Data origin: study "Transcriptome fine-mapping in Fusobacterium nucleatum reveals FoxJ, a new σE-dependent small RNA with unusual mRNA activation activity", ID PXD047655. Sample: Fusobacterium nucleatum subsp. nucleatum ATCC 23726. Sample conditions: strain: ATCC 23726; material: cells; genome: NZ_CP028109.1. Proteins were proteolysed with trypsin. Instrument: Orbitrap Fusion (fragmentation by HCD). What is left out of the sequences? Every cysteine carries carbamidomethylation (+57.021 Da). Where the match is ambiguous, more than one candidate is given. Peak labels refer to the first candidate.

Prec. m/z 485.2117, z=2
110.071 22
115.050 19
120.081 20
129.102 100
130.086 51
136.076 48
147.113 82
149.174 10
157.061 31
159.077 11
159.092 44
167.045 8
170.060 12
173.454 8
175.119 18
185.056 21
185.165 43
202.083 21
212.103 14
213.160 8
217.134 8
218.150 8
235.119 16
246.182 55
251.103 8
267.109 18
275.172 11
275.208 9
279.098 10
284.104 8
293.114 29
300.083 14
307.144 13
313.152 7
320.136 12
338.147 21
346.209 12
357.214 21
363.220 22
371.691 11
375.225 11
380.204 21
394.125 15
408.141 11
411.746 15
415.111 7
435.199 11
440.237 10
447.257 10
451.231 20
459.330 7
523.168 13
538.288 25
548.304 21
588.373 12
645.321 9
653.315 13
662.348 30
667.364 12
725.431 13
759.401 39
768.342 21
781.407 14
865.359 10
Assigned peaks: y1-H2O 129.102; y1-NH3 130.086; imm Y 136.076; y1 147.113; b2-NH3 185.056; b2 202.083; y2 246.182; b3-NH3 300.083; y3-H2O 357.214; y3 375.225; int(DDY) 394.125; int(DYE) 408.141; b4-NH3 415.111; int(DDYE) 523.168; y4 538.288; y5 653.315; y6 768.342; y7-NH3 865.359
Leading candidate: SNDDYEVK (confident)
Elemental formula: C40H60N10O18 | Calculated monoisotopic mass: 968.4087 Da | Precursor mass error: +0.1 ppm | Explained intensity: 42% | Bond coverage: 6 of 7 | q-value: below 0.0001 | Order not fixed by the main ion series: S1-N2